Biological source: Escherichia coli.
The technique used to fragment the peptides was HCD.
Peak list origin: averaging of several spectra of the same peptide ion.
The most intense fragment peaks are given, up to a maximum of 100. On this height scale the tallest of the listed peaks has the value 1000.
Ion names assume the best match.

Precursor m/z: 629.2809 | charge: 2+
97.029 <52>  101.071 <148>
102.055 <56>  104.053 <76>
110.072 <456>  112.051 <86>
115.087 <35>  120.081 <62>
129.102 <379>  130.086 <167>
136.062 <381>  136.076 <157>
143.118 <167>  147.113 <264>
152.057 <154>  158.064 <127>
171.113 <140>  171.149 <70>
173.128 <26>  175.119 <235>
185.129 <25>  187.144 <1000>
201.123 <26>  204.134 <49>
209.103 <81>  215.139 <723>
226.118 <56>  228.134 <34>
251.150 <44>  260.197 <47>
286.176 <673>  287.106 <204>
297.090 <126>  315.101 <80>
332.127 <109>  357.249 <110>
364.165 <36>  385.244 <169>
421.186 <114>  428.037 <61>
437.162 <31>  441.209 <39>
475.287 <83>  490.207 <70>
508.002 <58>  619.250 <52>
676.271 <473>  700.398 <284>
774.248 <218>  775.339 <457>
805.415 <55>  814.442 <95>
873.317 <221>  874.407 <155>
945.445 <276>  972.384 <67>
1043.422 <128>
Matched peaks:
y1+: 147.11
y2+: 204.13
y3+: 364.17
y4+: 421.19
y7+: 774.25
y8+: 873.32
y8++: 437.16
y9+: 972.38
y10+: 1043.42
b2+: 215.14
b3+: 286.18
b4+: 385.24
y1-H2O+: 129.10
y1-NH3+: 130.09
y5-H3PO4+: 490.21
y6-H3PO4+: 619.25
y7-H3PO4+: 676.27
y8-H3PO4+: 775.34
y9-H3PO4+: 874.41
y10-H3PO4+: 945.45
a2+: 187.14
a4+: 357.25
internal-AV-CO: 143.12
internal-AV: 171.11
internal-LA: 185.13
imm. E: 102.06
Suggested sequence: TLAVVGES(+79.97)GC(+57.02)GK
Certainty: secure, 99%
PTMs: phosphorylation on S8 and carbamidomethylation on C10; Explained intensity: 64%; Protein: Dipeptide transport ATP-binding protein DppF (dppF, P37313)